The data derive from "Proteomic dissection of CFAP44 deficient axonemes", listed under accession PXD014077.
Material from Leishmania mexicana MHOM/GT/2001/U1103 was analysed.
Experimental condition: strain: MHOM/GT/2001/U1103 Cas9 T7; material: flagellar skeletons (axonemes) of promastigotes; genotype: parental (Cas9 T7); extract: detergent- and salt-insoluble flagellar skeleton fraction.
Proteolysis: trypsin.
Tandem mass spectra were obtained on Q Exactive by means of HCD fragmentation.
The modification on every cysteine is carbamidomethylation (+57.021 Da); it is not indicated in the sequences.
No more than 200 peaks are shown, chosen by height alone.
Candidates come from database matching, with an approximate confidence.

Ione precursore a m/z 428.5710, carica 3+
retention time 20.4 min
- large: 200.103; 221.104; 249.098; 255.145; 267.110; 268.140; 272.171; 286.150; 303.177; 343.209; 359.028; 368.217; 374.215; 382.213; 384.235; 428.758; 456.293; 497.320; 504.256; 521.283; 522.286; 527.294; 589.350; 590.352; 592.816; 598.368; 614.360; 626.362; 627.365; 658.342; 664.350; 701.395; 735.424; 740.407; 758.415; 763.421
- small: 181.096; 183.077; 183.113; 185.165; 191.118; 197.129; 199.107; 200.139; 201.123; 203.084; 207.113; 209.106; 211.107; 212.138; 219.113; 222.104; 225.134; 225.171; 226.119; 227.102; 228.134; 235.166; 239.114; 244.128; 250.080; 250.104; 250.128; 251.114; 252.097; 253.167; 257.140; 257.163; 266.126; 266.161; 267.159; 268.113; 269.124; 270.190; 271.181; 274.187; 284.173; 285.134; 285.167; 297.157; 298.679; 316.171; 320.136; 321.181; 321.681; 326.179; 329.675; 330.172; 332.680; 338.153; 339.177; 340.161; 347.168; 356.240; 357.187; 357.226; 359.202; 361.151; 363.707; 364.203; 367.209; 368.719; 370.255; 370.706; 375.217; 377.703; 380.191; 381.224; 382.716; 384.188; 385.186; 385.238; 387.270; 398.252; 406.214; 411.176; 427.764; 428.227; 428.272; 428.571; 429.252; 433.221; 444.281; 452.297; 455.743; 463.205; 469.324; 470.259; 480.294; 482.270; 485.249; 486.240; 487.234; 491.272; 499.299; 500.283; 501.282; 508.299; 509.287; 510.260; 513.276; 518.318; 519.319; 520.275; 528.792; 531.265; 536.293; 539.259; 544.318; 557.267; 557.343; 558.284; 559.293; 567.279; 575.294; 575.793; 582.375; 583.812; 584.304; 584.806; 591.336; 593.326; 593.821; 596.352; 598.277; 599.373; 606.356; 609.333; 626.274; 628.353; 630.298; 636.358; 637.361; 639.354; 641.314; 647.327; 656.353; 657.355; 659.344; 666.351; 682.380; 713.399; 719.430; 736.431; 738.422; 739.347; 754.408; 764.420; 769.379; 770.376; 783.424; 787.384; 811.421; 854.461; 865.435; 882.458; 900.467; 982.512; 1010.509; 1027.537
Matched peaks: y4 (521.283), b5 (626.362), y3 (374.215), a5 (598.368), b3 (384.235), b6 (763.421), y9²⁺ (592.816), y5 (658.342), int EH-H2O (249.098), y2-NH3 (286.150), int QRLE (527.294), y2 (303.177), y4 13C (522.286), int EH (267.110), b5 13C (627.365), a6 (735.424), b6²⁺ (382.213), y4-NH3 (504.256), b4 (497.320), int AQ (200.103), y3-NH3 (357.187), y9-NH3²⁺ (584.304), y6 (787.384), a5 13C (599.373), y2-H2O (285.167), y5²⁺ (329.675), b3-NH3 (367.209), a4 (469.324), y7 (900.467), int HF-CO (257.140), y9-H2O²⁺ (583.812), int HF (285.134), y3 13C (375.217), y5 13C (659.344), y8-NH3²⁺ (520.275), b2 (228.134), int FA (219.113), y7-H2O (882.458), b3 13C (385.238), b6 13C (764.420), int FA-CO (191.118), a3 (356.240), p³⁺ (428.571), int FAQ (347.168), a6 13C (736.431), b2-NH3 (211.107), int EH-CO (239.114), y8²⁺ (528.792), b6²⁺ 13C (382.716), y5-NH3 (641.314), int LEH (380.191), int EH 13C (268.113), int QRL (398.252), y6-H2O (769.379), y6-H2O²⁺ (385.186), b4-NH3 (480.294), int EH-H2O 13C (250.104), a2 (200.139), int RLEH (536.293), b8²⁺ (491.272), int RL (270.190), y9-NH3²⁺ 13C (584.806), y6-H2O 13C (770.376), b5-NH3 (609.333)
ID: VQRLEHFAQR
Match confidence: very high
Precursor mass error: +1.3 ppm | Share of listed intensity explained: 52% | Cleavages seen: 8 of 9 | Protein's organism: Leishmania mexicana | Neutral mass: 1282.691 Da